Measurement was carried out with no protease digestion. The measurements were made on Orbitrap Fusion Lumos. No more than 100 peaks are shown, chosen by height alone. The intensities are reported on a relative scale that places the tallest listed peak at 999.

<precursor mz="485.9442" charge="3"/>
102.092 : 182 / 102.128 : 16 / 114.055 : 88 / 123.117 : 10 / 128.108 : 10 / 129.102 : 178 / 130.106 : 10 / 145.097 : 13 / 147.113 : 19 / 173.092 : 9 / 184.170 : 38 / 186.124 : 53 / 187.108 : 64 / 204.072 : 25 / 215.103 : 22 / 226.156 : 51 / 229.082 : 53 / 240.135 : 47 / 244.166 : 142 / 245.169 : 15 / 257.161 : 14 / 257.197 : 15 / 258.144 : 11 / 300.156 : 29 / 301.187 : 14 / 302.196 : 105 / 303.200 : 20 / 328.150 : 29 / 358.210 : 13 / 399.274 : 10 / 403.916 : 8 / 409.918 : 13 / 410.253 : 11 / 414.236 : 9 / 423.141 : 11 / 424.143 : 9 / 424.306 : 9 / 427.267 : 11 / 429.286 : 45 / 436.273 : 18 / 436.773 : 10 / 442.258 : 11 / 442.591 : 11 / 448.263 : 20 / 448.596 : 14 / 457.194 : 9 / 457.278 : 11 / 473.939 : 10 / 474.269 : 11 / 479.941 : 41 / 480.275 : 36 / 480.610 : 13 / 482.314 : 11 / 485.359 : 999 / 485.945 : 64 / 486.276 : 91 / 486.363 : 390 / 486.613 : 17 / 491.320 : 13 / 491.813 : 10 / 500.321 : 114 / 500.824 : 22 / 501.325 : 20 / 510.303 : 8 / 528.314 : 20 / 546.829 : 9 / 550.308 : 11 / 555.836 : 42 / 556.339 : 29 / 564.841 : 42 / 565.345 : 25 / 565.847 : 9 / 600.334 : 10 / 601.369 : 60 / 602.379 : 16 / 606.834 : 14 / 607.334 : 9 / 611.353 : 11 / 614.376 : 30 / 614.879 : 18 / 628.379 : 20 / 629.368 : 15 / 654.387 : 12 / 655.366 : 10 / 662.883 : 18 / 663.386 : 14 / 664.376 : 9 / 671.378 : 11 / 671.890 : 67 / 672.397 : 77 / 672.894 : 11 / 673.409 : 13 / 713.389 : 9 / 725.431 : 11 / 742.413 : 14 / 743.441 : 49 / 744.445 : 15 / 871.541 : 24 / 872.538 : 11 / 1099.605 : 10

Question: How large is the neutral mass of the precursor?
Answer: By the relation M = (m/z − 1.00728) × 3, M is 1454.811 Da.

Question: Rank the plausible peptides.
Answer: (ac)-ADVEKKAATAGKPK (confident)

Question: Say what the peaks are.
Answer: y1 (147.113); y2 (244.166); y4 (429.286); y5 (500.321); y6 (601.369); y6(2+) (301.187); y8 (743.441); y9 (871.541); y9(2+) (436.273); y11(2+) (564.841); y12(2+) (614.376); y12(3+) (409.918); y13(2+) (671.890); y13(3+) (448.263); b1 (114.055); b2 (229.082); b3 (328.150); b4 (457.194); b6 (713.389); b12(2+) (606.834); b13(2+) (655.366); y1-H2O (129.102); y2-H2O (226.156); y8-H2O (725.431); y9-H2O(2+) (427.267); y10-H2O(2+) (491.320); y11-H2O(2+) (555.836); y13-H2O(2+) (662.883); a3 (300.156); prec-H2O(3+) (479.941); prec(3+) (485.945); internal AT-CO (145.097); internal AT (173.092); internal GK (186.124); internal DV-CO (187.108); internal DV (215.103); internal EK-H2O (240.135); internal AGK (257.161); internal KK (257.197); internal EK (258.144); internal TAGK (358.210); internal KKAA (399.274); internal EKKA (457.278); y1-H2O isotope (130.106); y2 isotope (245.169); y12(3+) isotope (410.253); y9(2+) isotope (436.773); y13(3+) isotope (448.596); prec-H2O(3+) isotope (480.275); prec-H2O(3+) 2nd isotope (480.610); prec(3+) isotope (486.276); prec(3+) 2nd isotope (486.613); y5 isotope (501.325); y11-H2O(2+) isotope (556.339); y11(2+) isotope (565.345); y11(2+) 2nd isotope (565.847); b12(2+) isotope (607.334); y12(2+) isotope (614.879); y13-H2O(2+) isotope (663.386); y13(2+) isotope (672.397); y13(2+) 2nd isotope (672.894); y8 isotope (744.445); y9 isotope (872.538)